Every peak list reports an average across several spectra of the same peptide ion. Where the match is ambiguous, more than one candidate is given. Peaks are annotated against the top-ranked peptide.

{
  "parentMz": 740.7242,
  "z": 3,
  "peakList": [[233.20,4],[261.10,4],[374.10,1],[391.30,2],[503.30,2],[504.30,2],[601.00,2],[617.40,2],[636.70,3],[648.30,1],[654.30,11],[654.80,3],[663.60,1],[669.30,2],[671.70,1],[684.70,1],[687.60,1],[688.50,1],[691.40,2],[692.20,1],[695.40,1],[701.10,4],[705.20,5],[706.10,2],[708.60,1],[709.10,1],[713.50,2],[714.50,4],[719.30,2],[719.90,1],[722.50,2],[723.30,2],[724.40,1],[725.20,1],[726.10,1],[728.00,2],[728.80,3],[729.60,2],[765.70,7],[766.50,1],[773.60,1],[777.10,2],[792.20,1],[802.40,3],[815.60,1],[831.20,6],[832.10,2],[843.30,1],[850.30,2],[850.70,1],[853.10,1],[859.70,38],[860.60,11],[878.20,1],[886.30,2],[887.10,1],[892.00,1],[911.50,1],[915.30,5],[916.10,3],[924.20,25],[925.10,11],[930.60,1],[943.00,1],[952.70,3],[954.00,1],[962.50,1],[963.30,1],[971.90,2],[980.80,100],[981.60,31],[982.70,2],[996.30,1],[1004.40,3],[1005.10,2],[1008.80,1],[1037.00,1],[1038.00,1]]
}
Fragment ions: 601.00 y11^2+ | 636.70 y12^2+ | 701.10 y13^2+ | 765.70 y14^2+ | 831.20 y15^2+ | 859.70 y16^2+ | 924.20 y17^2+ | 980.80 y18^2+ | 654.30 y18^3+ | 261.10 b2 | 503.30 b4 | 802.40 b7-18 | 233.20 a2
Assignment: FILEGMEEAGSVALEELVKR [99%]
Modified residues: none
Chemical formula: C98H162N24O32S
Monoisotopic mass: 2219.1508 Da
Matched intensity: 56%
Taxon: Rattus norvegicus

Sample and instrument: The biological source of the sample is Rattus norvegicus. Spectra were acquired by CID fragmentation. Fragment m/z values are accurate only to about 0.5.